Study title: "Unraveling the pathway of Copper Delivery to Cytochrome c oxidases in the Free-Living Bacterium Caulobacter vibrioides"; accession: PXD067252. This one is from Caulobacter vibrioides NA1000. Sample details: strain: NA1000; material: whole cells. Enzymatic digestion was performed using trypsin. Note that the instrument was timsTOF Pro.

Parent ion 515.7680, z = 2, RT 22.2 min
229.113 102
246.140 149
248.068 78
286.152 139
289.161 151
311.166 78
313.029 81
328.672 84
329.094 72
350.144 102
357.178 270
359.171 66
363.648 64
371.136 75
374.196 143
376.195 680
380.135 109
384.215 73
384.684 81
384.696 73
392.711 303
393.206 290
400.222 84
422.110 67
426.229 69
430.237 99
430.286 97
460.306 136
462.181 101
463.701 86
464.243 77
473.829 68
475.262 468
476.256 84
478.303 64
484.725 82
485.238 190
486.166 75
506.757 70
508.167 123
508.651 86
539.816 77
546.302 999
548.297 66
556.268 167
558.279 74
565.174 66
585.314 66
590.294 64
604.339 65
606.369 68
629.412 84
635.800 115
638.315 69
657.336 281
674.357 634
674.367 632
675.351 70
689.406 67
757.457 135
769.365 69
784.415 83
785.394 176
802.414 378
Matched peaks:
  289.161 y3
  376.195 y4
  475.262 y5
  546.302 y6
  674.357 y7
  802.414 y8
  357.178 b3
  485.238 b4
  556.268 b5
  359.171 y4-NH3
  657.336 y7-NH3
  328.672 y7-H2O++
  784.415 y8-H2O
  785.394 y8-NH3
  392.711 y8-H2O++
  393.206 y8-NH3++
  638.315 b6-NH3
  506.757 parent-H2O++
Hits:
1. DLQQAVSGGR	0.99
PTMs: none
Explained intensity: 54%
Cleavages seen: 6 of 9
Protein match: DNA-binding transcriptional regulator NtrC (tacA, A0A0H3CC96)
Location: 287-296
Residues the ladder does not order: D1-L2, G8-R10